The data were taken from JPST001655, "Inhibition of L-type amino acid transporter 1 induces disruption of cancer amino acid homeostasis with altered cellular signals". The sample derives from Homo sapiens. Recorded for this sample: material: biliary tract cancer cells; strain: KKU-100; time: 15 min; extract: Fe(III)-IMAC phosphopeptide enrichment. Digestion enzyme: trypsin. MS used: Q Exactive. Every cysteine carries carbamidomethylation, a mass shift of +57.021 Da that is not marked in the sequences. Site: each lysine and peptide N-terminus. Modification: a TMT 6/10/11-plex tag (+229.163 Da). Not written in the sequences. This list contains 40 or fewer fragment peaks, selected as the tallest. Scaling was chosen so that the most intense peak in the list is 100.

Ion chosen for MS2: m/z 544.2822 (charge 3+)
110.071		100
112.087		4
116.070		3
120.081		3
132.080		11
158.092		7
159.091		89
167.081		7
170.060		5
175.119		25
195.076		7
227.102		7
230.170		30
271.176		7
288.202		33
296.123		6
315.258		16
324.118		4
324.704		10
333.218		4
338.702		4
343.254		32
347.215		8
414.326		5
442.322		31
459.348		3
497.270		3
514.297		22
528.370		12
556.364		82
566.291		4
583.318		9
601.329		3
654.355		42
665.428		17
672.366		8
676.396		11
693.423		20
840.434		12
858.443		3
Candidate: IVNHWAS[+79.9663]PELR
Match probability: 0.99
Mods: phosphorylation on S7
Precursor error: +1.0 ppm
Bonds covered: 7 of 10
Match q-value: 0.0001
From protein: Protein transport protein Sec16A (SEC16A, O15027)
Observed mass: 1629.825 Da
Order taken from the database: W5-S7, P8-E9
Annotated peaks: Imm-H = 110.071, Imm-R-NH3 = 112.087, y1-NH3 = 158.092, Imm-W = 159.091, y1 = 175.119, int PE = 227.102, intact tag = 230.170, y2-NH3 = 271.176, y2 = 288.202, a1 = 315.258, b4-NH3(2+) = 338.702, b1 = 343.254, b4(2+) = 347.215, a2 = 414.326, b2 = 442.322, y4-NH3 = 497.270, y4 = 514.297, a3 = 528.370, b3 = 556.364, y5-H3PO4 = 583.318, y6-H3PO4 = 654.355, a4 = 665.428, b4-NH3 = 676.396, b4 = 693.423, y7-H3PO4 = 840.434